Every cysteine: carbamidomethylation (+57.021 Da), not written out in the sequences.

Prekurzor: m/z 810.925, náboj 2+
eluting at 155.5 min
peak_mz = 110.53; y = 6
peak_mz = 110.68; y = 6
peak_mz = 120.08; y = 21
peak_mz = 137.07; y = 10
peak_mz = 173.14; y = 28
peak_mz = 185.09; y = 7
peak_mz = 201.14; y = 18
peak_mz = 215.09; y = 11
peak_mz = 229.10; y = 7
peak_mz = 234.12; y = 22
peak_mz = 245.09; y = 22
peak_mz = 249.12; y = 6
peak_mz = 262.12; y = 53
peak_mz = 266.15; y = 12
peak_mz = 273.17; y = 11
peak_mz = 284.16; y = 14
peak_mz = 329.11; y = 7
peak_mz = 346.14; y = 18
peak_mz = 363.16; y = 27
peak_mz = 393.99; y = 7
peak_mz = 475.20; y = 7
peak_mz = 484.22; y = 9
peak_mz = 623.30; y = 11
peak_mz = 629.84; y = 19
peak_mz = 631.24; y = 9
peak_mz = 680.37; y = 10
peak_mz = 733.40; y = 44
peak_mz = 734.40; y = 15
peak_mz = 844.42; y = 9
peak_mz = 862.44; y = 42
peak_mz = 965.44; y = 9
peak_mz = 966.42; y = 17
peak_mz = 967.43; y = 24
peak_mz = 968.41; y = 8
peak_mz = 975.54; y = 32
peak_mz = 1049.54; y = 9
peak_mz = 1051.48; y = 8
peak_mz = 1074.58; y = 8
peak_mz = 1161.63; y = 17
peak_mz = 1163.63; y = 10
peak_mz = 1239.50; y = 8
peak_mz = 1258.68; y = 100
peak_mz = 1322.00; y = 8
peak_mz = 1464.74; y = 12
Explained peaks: y7 at 733.40 | y8 at 862.44 | y9 at 975.54 | y10 at 1074.58 | y11 at 1161.63 | y12 at 1258.68 | y12++ at 629.84 | y13++ at 680.37 | b2 at 262.12 | b3 at 363.16 | y8-H2O at 844.42 | b2-NH3 at 245.09 | b3-NH3 at 346.14 | a2 at 234.12 | PS internal at 185.09 | PSV-H2O internal at 266.15 | PSV internal at 284.16 | imm. F at 120.08
Best hit: NFTPSVIEPSFGIGR
Certainty: 0.99
Modifications: none; Intensity explained: 63%; Backbone bonds with an ion: 7 of 14; Organism: Physcomitrium patens; Measured neutral mass: 1619.835 Da; Stretches of unproven order: N1-F2, P9-R15

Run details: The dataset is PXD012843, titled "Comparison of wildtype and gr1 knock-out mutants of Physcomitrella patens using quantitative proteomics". In terms of species, the sample is from Physcomitrium patens. Sample details: material: protonema; treatment: high light; time: 1 h; mixed genotypes: wild type background (plastid roGFP2 sensor line) and gr1 knockout. Enzymatic digestion was performed using trypsin. MS instrument: Q Exactive | fragmentation: HCD.